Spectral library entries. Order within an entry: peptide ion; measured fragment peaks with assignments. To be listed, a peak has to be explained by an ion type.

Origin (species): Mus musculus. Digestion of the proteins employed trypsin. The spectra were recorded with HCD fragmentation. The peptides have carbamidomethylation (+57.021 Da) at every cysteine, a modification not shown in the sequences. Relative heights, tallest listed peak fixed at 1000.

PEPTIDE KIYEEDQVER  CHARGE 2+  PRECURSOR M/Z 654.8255
m/z=1067.465; rel=1000; ann=y8
m/z=1180.552; rel=369; ann=y9
m/z=904.404; rel=200; ann=y7
m/z=531.294; rel=167; ann=y4
m/z=775.367; rel=133; ann=y6
m/z=646.315; rel=103; ann=y5
m/z=175.119; rel=81; ann=y1
m/z=214.192; rel=58; ann=a2
Chance of being right: 99%

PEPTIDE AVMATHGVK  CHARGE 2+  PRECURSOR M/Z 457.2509
m/z=147.113; rel=1000; ann=y1
m/z=743.385; rel=760; ann=y7
m/z=143.118; rel=686; ann=a2
m/z=129.102; rel=478; ann=y1-H2O
m/z=130.086; rel=446; ann=y1-NH3
m/z=612.344; rel=350; ann=y6
m/z=541.310; rel=204; ann=y5
m/z=440.258; rel=200; ann=y4
m/z=171.113; rel=172; ann=b2
m/z=303.203; rel=107; ann=y3
Chance of being right: 99%

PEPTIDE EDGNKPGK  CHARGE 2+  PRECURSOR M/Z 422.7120
m/z=301.187; rel=1000; ann=y3
m/z=129.102; rel=716; ann=y1-H2O
m/z=429.282; rel=268; ann=y4
m/z=204.134; rel=265; ann=y2
m/z=130.086; rel=217; ann=y1-NH3
m/z=600.349; rel=185; ann=y6
m/z=227.065; rel=143; ann=b2-H2O
m/z=147.112; rel=135; ann=y1
m/z=715.375; rel=133; ann=y7
m/z=245.075; rel=69; ann=b2
Chance of being right: 99%